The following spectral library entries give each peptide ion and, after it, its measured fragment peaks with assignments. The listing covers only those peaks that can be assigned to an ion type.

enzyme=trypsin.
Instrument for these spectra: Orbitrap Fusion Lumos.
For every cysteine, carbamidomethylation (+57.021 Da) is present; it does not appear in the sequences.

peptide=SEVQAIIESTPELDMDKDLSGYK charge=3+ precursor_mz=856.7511
101.0706 28 immonium Q
129.1019 43 y1-H2O
130.0858 41 y1-NH3
136.0753 42 immonium Y
147.1127 64 y1
157.1329 37 int. AI-CO
172.1077 26 int. QA-CO
185.1282 40 int. AI
189.0870 164 a2
199.0708 51 b2-H2O
199.1073 51 int. TP
199.1799 60 int. II-CO
200.1022 80 int. QA
201.1234 31 int. LS
211.1072 46 int. EV-H2O
215.1390 64 int. IE-CO
217.0816 432 b2
227.1016 93 int. PE
227.1747 46 int. II
228.1334 149 int. VQ
229.1167 21 int. EV
243.1339 107 int. IE
298.1389 29 b3-H2O
298.2115 27 int. AII
299.1714 105 int. VQA
310.1748 34 y2
312.1546 37 int. IES-H2O
313.1866 86 int. QAI
316.1487 111 b3
330.1637 28 int. IES
340.1859 39 int. PEL
356.2177 34 int. IIE
367.1969 52 y3
444.2082 39 b4
454.2297 53 y4
455.2155 74 int. PELD
487.2528 16 a5
497.2368 36 b5-H2O
515.2444 146 b5
567.3099 55 y5
628.3265 24 b6
642.8008 30 y11++
682.3342 76 y6
698.3292 16 y12-H2O++
701.2794 41 int. PELDMD
810.4460 68 y7
925.4553 37 y8
1056.4995 160 y9
1171.5223 162 y10
1284.5996 120 y11
1413.6412 61 y12
1493.6906 25 y13-NH3
1510.7081 999 y13
1611.7570 83 y14
1810.8210 56 y16-NH3
Certainty: confident

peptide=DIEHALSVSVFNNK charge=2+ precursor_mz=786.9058
102.0547 22 immonium E
110.0711 673 immonium H
120.0808 288 immonium F
129.1020 373 y1-H2O
130.0857 84 y1-NH3
147.1126 138 y1
181.1075 64 int. HA-CO
187.1072 60 int. SV
201.1228 488 a2
209.1048 212 int. HA
229.0930 50 int. NN
229.1175 123 b2
239.1134 24 int. EH-CO
243.1430 33 y2-H2O
244.1284 178 y2-NH3
249.0969 142 int. EH-H2O
261.1553 387 y2
262.1187 107 int. FN
267.1078 262 int. EH
320.1326 37 int. EHA-H2O
322.1873 49 int. HAL
338.1440 162 int. EHA
358.1688 148 y3-NH3
375.1974 376 y3
380.1929 48 int. IEH
433.2181 28 b8++
451.2274 48 int. IEHA
467.2238 245 a4
495.2180 693 b4
505.2411 145 y4-NH3
522.2641 479 y4
538.2620 212 a5
548.2437 31 b5-H2O
566.2564 999 b5
599.8117 36 b11++
604.3037 32 y5-NH3
621.3370 145 y5
651.3427 86 a6
663.8435 28 y12-H2O++
679.3392 505 b6
691.3387 102 y6-NH3
708.3652 328 y6
748.3613 239 b7-H2O
766.3705 258 b7
807.4355 145 y7
847.4296 396 b8-H2O
865.4370 110 b8
877.4349 54 y8-NH3
894.4688 245 y8
934.4554 427 b9-H2O
952.4725 205 b9
990.5179 68 y9-NH3
1007.5499 468 y9
1033.5367 167 b10-H2O
1061.5674 57 y10-NH3
1078.5844 475 y10
1198.6140 95 b11
1215.6445 374 y11
1572.7917 267 prec
Certainty: confident

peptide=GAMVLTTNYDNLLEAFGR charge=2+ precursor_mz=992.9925
104.0527 592 immonium M
120.0801 39 immonium F
129.0662 21 b2
158.0910 34 y1-NH3
175.1185 138 y1
185.0912 47 int. TT-H2O
185.1643 51 int. VL-CO
187.1431 25 int. LT-CO
197.1279 42 int. LT-H2O
203.1029 30 int. TT
213.1588 49 int. VL
215.1379 51 int. LT
228.1337 50 int. NL
232.1118 61 a3
232.1400 222 y2
260.1056 999 b3
278.1141 29 int. NY
331.1806 275 a4
341.2190 78 int. NLL
359.1736 399 b4
362.1820 36 y3-NH3
379.2087 245 y3
393.1400 37 int. NYD
433.2204 43 y4-NH3
444.2599 94 a5
450.2447 606 y4
456.2438 29 int. DNLL
472.2580 76 b5
506.2252 28 int. YDNL
555.2949 29 b6-H2O
579.2894 472 y5
656.3348 38 b7-H2O
692.3697 322 y6
805.4600 141 y7
902.4686 33 y8-NH3
919.4991 982 y8
1034.5223 589 y9
1311.6278 553 y11
1609.7957 116 y14-NH3
Certainty: confident

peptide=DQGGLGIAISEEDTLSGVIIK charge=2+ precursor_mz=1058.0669
129.1019 79 y1-H2O
130.0862 70 y1-NH3
143.1182 109 int. GL-CO
147.1123 163 y1
171.1129 95 int. GL
186.0867 38 int. QG
199.1801 62 int. II-CO
217.0821 85 int. SE
226.0823 67 b2-H2O
227.0663 86 b2-NH3
227.1741 47 int. II
228.1342 125 int. GGL
242.1500 91 int. GIA
244.0925 298 b2
244.1269 64 int. SGV
260.1960 220 y2
270.1807 82 int. GVI
285.1551 189 int. GGLG
301.1142 144 b3
341.1078 297 b4-NH3
356.1940 117 int. QGGL
357.2138 139 int. LSGV
358.1352 373 b4
373.2822 212 y3
443.2213 98 a5
454.1966 79 b5-NH3
461.1530 78 int. SEED
471.2196 87 b5
472.3509 127 y4
510.2311 155 b6-H2O
511.2112 195 b6-NH3
528.2358 242 b6
529.3729 352 y5
616.4023 454 y6
623.3146 129 b7-H2O
641.3317 110 b7
694.3480 108 b8-H2O
695.3380 104 b8-NH3
712.3654 104 b8
729.4910 163 y7
830.5287 174 y8
945.5566 133 y9
1074.6008 221 y10
1203.6534 85 y11
1272.6700 53 y12-H2O
1290.6736 999 y12
1403.7494 205 y13
1404.7646 261 y13 M+1
1474.8036 357 y14
1644.8884 89 y16
Certainty: confident

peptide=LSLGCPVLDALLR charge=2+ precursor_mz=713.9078
133.0428 65 immonium C(cam)
169.1331 22 int. PV-CO
171.1126 10 int. LG
173.1283 53 a2
175.1184 40 y1
183.1128 14 b2-H2O
197.1281 16 int. PV
201.1230 84 b2
218.0588 29 int. GC
240.1340 25 int. SLG-H2O
258.1445 24 int. SLG
288.2016 12 y2
296.1967 57 b3-H2O
331.1438 57 int. LGC
357.1576 13 int. CPV
371.2276 24 b4
401.2886 11 y3
418.1745 29 int. SLGC
425.2391 17 int. PVLD
472.3232 135 y4
496.2755 12 int. PVLDA
503.2655 15 a5
513.2468 11 b5-H2O
531.2562 10 b5
587.3497 60 y5
609.3621 12 int. PVLDAL
700.4339 108 y6
799.5022 53 y7
896.5545 999 y8
1038.5793 15 y9-H2O
1056.5852 117 y9
1113.6058 302 y10
1226.6877 52 y11
1313.7242 27 y12
Certainty: confident